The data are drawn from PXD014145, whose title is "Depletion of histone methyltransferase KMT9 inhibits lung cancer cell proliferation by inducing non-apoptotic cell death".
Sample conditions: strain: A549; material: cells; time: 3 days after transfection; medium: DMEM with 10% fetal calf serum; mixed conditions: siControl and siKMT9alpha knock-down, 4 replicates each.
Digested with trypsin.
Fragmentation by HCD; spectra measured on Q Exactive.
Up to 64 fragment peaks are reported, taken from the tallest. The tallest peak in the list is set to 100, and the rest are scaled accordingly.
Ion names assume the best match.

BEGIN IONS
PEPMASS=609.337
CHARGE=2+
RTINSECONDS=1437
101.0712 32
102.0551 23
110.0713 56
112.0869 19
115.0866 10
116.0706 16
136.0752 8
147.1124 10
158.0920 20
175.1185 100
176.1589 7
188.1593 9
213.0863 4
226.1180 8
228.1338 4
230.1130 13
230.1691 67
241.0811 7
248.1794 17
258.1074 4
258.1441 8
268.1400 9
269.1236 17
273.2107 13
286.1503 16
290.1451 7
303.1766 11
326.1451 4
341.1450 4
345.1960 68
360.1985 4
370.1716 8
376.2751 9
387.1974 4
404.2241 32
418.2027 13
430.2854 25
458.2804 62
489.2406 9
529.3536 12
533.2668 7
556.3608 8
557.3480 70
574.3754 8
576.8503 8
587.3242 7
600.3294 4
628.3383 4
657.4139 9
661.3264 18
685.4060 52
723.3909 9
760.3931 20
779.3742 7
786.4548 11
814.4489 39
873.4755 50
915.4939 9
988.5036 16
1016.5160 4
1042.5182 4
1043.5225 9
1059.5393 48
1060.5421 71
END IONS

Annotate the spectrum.
101.0712: imm Q; 102.0551: imm E; 112.0869: imm R-NH3; 158.0920: y1-NH3; 175.1185: y1; 228.1338: internal VQ; 230.1130: internal TQ; 230.1691: intact tag; 258.1074: internal QE; 286.1503: y2-NH3; 303.1766: y2; 345.1960: b1; 387.1974: y3-NH3; 404.2241: y3; 430.2854: a2; 458.2804: b2; 529.3536: a3; 533.2668: y4; 557.3480: b3; 600.3294: parent-H2O^2+; 657.4139: a4; 661.3264: y5; 685.4060: b4; 760.3931: y6; 786.4548: a5; 814.4489: b5; 873.4755: y7; 915.4939: b6

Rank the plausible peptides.
[TMT6plex]-DIVQETQR (prob. 0.99)

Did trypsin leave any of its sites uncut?
There are none.